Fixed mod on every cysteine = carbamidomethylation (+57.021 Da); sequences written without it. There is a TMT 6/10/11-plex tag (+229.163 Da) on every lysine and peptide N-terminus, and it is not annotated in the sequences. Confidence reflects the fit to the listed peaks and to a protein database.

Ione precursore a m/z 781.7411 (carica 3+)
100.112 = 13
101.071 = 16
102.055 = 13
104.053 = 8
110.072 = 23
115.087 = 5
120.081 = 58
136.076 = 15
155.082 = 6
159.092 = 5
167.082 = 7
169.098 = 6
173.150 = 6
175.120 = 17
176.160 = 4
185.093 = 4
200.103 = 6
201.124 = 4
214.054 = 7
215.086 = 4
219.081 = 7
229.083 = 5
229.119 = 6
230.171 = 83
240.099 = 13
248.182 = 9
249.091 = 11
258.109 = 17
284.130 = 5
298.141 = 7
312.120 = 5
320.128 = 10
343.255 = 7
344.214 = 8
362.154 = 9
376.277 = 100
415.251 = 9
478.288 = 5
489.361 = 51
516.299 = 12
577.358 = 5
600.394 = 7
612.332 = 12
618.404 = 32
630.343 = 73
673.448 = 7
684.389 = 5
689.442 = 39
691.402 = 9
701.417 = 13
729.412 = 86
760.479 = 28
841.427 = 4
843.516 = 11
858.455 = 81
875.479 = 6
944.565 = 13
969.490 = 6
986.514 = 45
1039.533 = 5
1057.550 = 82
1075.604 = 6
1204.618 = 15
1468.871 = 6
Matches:
1. NATNVEQAFMTM[+15.9949]AAEIK: leaning
2. NATNVEQAFM[+15.9949]TMAAEIK: doubtful
Same sequence; the site is what is uncertain.
Measured neutral mass: 2342.201 Da
Labelled peaks (first sequence): {"imm(Q)": 101.071, "imm(E)": 102.055, "imm(M)": 104.053, "imm(F)": 120.081, "int QA": 200.103, "int VE-CO": 201.124, "int M[+15.9949]A": 219.081, "int VE": 229.119, "intact tag": 230.171, "int EQ-H2O": 240.099, "int TM[+15.9949]": 249.091, "int EQ": 258.109, "int TM[+15.9949]A": 320.128, "b1": 344.214, "y1": 376.277, "b2": 415.251, "y2": 489.361, "b3": 516.299, "y3-H2O": 600.394, "b4-H2O": 612.332, "y3": 618.404, "b4": 630.343, "y4": 689.442, "a5": 701.417, "b5": 729.412, "y5": 760.479, "b6-NH3": 841.427, "y6-CH4SO": 843.516, "b6": 858.455, "y7-CH4SO": 944.565, "b7-NH3": 969.490, "b7": 986.514, "b8-H2O": 1039.533, "b8": 1057.550, "y8-CH4SO": 1075.604, "b9": 1204.618}

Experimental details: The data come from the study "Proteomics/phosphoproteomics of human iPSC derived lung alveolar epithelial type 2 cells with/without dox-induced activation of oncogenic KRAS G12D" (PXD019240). Derived from Homo sapiens. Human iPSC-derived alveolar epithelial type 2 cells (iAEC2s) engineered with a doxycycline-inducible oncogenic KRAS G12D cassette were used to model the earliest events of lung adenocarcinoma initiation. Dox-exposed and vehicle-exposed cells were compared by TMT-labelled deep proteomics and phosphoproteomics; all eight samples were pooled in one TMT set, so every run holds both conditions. The protease here was trypsin. These spectra were measured on Q Exactive HF-X. Processing: isotope clusters collapsed and converted to charge 1; other peaks left as measured.